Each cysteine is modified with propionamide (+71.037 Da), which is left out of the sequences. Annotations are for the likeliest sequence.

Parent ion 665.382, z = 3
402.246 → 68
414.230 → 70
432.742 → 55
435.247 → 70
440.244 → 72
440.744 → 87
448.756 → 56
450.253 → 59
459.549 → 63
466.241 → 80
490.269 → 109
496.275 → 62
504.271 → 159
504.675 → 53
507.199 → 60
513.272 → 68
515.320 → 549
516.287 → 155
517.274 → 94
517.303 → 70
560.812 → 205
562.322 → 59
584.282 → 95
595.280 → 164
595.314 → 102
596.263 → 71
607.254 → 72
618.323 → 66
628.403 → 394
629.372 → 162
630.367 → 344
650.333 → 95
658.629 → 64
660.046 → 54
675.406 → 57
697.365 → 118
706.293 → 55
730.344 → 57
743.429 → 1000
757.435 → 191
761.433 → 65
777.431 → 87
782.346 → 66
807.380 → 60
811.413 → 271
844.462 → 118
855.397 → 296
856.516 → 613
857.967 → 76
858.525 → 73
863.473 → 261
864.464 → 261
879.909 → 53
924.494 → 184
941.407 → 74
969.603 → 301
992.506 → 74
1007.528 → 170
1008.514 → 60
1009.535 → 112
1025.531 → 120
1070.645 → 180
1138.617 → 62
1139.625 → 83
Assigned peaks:
515.320	y_5
628.403	y_6 +L
743.429	y_7 +D
856.516	y_8 +I
969.603	y_9 +L
1070.645	y_10 +T
584.282	b_5
697.365	b_6 +L
811.413	b_7 +N
924.494	b_8 +L
1025.531	b_9 +T
513.272	b_9++
1138.617	b_10 +L
1007.528	b_9-H2O
1008.514	b_9-NH3
504.271	b_9-H2O++
560.812	b_10-H2O++
1139.625	b_10 iso1
Sequence: YSPHVLNLTLIDLPGITK
Confidence: 99%
Close rivals: n/a
Mods: none
Monoisotopic mass: 1993.1248 Da
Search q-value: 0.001
Observed mass: 1993.124 Da
Termini: one end was not made by the enzyme

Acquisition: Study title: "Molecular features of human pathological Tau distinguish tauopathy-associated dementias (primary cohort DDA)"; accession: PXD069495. Sample from Homo sapiens. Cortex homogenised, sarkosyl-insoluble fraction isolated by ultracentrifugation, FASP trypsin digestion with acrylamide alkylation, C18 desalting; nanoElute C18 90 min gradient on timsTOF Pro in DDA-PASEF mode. Experimental condition: material: cerebral cortex; clinical group: chronic traumatic encephalopathy; extract: sarkosyl-insoluble fraction. Proteins were digested with trypsin. Tandem mass spectra were obtained on timsTOF Pro.